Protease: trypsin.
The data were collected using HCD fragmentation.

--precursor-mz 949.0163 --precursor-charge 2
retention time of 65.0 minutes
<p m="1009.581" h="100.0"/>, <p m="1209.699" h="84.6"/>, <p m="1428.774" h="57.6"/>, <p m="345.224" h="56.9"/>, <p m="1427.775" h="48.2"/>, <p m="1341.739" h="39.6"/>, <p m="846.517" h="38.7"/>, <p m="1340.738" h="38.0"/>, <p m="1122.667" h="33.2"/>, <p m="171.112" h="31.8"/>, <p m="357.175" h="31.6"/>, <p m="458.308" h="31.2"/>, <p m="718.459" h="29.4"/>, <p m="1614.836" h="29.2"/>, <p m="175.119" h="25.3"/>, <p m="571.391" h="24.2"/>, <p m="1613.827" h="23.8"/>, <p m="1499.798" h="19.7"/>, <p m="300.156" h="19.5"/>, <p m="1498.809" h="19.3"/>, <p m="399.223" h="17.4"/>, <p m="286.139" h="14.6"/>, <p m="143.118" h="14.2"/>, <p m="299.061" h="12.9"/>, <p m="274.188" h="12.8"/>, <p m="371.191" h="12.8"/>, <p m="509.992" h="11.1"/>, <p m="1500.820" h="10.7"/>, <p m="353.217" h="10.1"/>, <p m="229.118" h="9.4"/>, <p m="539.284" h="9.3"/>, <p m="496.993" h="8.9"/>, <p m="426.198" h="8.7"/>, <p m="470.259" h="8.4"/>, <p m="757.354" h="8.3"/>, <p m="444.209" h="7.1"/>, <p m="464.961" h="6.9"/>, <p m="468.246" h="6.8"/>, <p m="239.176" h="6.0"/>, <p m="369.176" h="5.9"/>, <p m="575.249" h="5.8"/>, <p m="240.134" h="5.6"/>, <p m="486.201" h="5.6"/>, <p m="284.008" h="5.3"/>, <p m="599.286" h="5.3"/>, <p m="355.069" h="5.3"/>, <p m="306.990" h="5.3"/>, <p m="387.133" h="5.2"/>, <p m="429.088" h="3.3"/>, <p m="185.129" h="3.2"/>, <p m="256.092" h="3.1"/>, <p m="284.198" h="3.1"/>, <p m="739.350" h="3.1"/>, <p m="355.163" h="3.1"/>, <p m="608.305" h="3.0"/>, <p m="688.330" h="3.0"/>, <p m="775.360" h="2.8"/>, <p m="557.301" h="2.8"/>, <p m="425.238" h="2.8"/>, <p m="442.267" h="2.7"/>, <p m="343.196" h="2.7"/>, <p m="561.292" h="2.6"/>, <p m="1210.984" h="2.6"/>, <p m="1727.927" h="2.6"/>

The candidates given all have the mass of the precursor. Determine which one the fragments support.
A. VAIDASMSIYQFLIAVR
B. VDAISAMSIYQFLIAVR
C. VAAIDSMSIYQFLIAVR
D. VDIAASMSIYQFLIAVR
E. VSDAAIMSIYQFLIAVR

A, which is VAIDASMSIYQFLIAVR.

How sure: confident
Peak identities: 143.118 is a2 | 171.112 is b2 | 175.119 is y1 | 185.129 is internal AI | 229.118 is internal ID | 274.188 is y2 | 284.198 is b3 | 300.156 is internal AID | 345.224 is y3 | 371.191 is internal AIDA | 399.223 is b4 | 442.267 is a5 | 458.308 is y4 | 470.259 is b5 | 539.284 is b6-H2O | 571.391 is y5 | 688.330 is b7 | 718.459 is y6 | 757.354 is b8-H2O | 775.360 is b8 | 846.517 is y7 | 1009.581 is y8 | 1122.667 is y9 | 1209.699 is y10 | 1340.738 is y11 | 1341.739 is y11 iso1 | 1427.775 is y12 | 1428.774 is y12 iso1 | 1498.809 is y13 | 1613.827 is y14 | 1614.836 is y14 iso1